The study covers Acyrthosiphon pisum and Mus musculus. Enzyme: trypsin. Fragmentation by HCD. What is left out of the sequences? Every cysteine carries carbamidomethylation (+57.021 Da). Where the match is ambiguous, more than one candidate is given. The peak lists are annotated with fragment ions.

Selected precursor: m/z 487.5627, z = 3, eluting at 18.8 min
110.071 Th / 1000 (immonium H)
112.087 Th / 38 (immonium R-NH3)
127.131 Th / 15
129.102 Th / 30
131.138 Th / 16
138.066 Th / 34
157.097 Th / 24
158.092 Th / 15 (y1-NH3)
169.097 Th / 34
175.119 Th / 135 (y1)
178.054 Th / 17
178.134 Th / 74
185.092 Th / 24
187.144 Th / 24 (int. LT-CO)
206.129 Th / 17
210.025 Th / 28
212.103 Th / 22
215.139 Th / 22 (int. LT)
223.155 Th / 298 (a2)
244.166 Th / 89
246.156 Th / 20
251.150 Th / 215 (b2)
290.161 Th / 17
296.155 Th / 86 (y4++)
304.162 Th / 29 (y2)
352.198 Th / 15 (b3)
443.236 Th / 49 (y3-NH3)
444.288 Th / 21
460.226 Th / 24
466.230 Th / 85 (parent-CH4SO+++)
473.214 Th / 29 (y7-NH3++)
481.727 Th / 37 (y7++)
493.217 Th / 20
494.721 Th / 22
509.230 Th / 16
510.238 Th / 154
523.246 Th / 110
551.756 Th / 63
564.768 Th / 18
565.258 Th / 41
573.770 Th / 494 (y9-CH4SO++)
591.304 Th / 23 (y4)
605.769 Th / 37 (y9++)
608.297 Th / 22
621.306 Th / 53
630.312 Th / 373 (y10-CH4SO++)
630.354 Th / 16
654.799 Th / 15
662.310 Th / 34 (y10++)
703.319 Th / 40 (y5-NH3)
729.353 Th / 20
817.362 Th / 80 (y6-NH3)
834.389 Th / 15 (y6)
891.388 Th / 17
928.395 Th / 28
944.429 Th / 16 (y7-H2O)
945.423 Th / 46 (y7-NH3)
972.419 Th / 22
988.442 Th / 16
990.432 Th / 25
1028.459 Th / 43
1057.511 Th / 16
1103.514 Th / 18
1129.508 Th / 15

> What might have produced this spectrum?
HLTM(+15.99)QNEMRER
Estimated confidence: high, 99%

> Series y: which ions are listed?
y1, y2, y4, y6, y7, y9 and y10.

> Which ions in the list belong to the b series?
b2 and b3.

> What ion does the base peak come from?
The peak at m/z 110.071 is assigned to immonium H, which represents the immonium ion of histidine.

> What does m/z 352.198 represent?
m/z 352.198 is due to b3, that is, the first 3 residues (HLT), charge 1+.